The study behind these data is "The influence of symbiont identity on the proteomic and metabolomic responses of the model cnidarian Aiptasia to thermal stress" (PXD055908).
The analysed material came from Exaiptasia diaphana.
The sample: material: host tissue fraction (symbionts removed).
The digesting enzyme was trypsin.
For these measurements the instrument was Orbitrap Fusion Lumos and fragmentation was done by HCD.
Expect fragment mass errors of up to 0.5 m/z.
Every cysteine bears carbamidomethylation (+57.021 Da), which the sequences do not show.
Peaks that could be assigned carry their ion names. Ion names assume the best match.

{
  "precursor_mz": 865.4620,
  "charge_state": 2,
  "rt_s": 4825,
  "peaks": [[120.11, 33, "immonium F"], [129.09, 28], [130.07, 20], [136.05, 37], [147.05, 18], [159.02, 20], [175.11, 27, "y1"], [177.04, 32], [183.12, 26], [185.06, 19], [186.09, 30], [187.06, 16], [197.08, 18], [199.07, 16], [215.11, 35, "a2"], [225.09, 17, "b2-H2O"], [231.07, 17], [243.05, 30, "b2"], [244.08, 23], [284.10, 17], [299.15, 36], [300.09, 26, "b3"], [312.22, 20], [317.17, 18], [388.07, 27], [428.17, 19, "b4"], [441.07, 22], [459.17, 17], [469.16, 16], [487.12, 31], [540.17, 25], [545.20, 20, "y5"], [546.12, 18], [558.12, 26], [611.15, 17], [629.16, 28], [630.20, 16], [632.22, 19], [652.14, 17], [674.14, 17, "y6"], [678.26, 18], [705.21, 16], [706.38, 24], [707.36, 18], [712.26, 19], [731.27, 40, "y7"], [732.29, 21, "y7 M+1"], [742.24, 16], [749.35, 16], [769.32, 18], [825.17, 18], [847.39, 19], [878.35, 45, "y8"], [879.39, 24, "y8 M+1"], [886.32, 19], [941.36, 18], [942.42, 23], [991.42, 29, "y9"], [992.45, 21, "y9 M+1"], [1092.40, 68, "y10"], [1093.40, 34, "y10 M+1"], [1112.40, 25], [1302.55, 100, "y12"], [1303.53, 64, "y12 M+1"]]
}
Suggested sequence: ELGQPITLFGEGALER
Reliability: 0.99
Other contenders: nothing close
Bond coverage: 10 of 15
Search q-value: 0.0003
Protein match: Pre-mRNA processing factor 4 (PRP4)-like domain-containing protein (A0A913XLB1)
Taxon: Exaiptasia diaphana
Order taken from the database: E1-L2, P5-I6, G12-E15